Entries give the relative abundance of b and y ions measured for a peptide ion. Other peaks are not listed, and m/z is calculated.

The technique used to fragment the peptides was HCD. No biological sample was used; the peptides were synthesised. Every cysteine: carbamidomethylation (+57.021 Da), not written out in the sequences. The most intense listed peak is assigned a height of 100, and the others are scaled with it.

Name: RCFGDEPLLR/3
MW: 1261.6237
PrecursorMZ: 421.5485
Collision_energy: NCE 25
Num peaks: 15
175.119 10 y1
232.607 2 b3²⁺
249.674 58 y4²⁺
261.118 3 b4²⁺
288.203 18 y2
317.139 11 b2
318.632 2 b5²⁺
401.287 28 y3
464.207 17 b3
498.340 100 y4
521.229 19 b4
627.382 5 y5
636.256 64 b5
742.409 2 y6
765.298 27 b6

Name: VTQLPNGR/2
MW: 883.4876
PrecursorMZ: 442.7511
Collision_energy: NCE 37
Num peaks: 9
175.119 7 y1
201.123 6 b2
222.122 8 y4²⁺
232.140 4 y2
346.183 4 y3
443.236 100 y4
556.320 28 y5
684.379 17 y6
785.426 7 y7

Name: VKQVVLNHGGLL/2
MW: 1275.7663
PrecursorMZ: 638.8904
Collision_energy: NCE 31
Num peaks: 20
132.102 6 y1
228.171 100 b2
245.186 8 y2
356.229 81 b3
455.298 34 b4
459.780 6 b8²⁺
488.290 9 b9²⁺
496.288 42 y5
516.801 43 b10²⁺
525.309 6 y10²⁺
554.366 19 b5
573.343 49 b11²⁺
589.356 72 y11²⁺
610.331 55 y6
667.450 13 b6
723.415 66 y7
822.483 85 y8
921.552 87 y9
1032.595 70 b10
1049.610 91 y10

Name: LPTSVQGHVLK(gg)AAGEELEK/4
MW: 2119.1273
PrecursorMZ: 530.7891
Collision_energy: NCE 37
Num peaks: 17
147.113 83 y1
211.144 29 b2
276.155 30 y2
389.239 36 y3
518.282 35 y4
647.325 22 y5
704.346 100 y6
719.388 17 y12²⁺
775.383 72 y7
820.431 11 b8
846.420 52 y8
861.463 10 y15²⁺
919.500 21 b9
955.503 10 y17²⁺
1088.558 9 y9
1201.642 11 y10
1300.711 8 y11

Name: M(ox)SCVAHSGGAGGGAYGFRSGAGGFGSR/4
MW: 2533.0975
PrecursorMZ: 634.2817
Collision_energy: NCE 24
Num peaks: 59
175.119 3 y1
233.624 2 y4²⁺
235.075 25 b2
290.646 2 y6²⁺
319.172 4 y3
351.639 9 b6²⁺
395.105 11 b3
395.155 8 b7²⁺
423.665 4 b8²⁺
440.214 16 y13³⁺
452.176 15 b9²⁺
463.893 4 y14³⁺
476.241 2 y10²⁺
482.901 5 y15³⁺
487.695 19 b10²⁺
494.174 4 b4
501.908 4 y16³⁺
516.205 10 b11²⁺
520.915 11 y17³⁺
523.262 2 y5
544.594 3 y18³⁺
544.716 10 b12²⁺
549.776 11 y11²⁺
563.601 5 y19³⁺
565.211 3 b5
573.227 14 b13²⁺
578.286 80 y12²⁺
580.284 5 y6
582.608 3 y20³⁺
608.745 13 b14²⁺
611.619 5 y21³⁺
651.321 3 y7
657.305 16 y22³⁺
659.818 100 y13²⁺
671.288 2 b22³⁺
680.984 27 y23³⁺
690.277 2 b15²⁺
695.337 22 y14²⁺
702.270 4 b6
708.342 4 y8
714.007 32 y24³⁺
723.847 35 y15²⁺
752.358 40 y16²⁺
767.351 77 y25³⁺
780.869 92 y17²⁺
795.374 2 y9
796.361 48 y26³⁺
816.387 9 y18²⁺
844.898 15 y19²⁺
846.323 2 b8
873.409 21 y20²⁺
903.345 5 b9
916.925 24 y21²⁺
974.382 6 b10
985.454 2 y22²⁺
1020.973 1 y23²⁺
1031.403 2 b11
1088.425 1 b12
1216.483 2 b14

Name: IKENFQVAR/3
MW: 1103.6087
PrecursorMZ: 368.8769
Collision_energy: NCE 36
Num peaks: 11
175.119 87 y1
242.186 10 b2
246.156 66 y2
345.224 100 y3
371.229 9 b3
473.283 34 y4
485.272 6 b4
620.352 10 y5
632.340 2 b5
734.394 8 y6
863.437 13 y7

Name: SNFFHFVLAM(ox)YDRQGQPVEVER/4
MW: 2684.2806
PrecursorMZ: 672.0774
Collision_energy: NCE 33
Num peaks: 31
175.119 30 y1
202.082 29 b2
304.162 6 y2
349.151 9 b3
364.701 49 y6²⁺
403.230 22 y3
496.753 3 b8²⁺
532.273 85 y4
599.320 17 y10²⁺
631.341 31 y5
633.278 16 b5
656.834 15 y11²⁺
728.394 100 y6
730.697 8 y18³⁺
738.365 46 y12²⁺
780.346 28 b6
811.883 26 y13²⁺
828.742 3 y20³⁺
847.402 21 y14²⁺
879.415 31 b7
903.944 9 y15²⁺
913.474 5 y8
915.425 13 b15²⁺
953.478 7 y16²⁺
979.454 31 b16²⁺
992.499 17 b8
1027.012 6 y17²⁺
1041.532 3 y9
1063.536 15 b9
1095.542 3 y18²⁺
1210.571 3 b10

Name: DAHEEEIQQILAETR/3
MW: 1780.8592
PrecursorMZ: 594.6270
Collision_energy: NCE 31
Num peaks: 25
175.119 21 y1
187.071 2 b2
276.167 26 y2
295.169 2 y5²⁺
324.130 7 b3
351.711 2 y6²⁺
356.133 4 b6²⁺
405.209 13 y3
412.675 7 b7²⁺
453.173 8 b4
476.246 48 y4
476.704 12 b8²⁺
540.733 9 b9²⁺
582.215 12 b5
589.330 100 y5
597.275 3 b10²⁺
702.414 38 y6
711.258 67 b6
798.405 2 y13²⁺
824.342 38 b7
830.473 32 y7
952.401 20 b8
958.532 3 y8
1080.459 19 b9
1193.543 3 b10

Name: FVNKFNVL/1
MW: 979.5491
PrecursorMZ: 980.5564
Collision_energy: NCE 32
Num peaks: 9
247.144 60 b2
361.187 73 b3
489.282 60 b4
492.282 3 y4
620.377 21 y5
636.350 100 b5
734.420 15 y6
750.393 50 b6
849.462 44 b7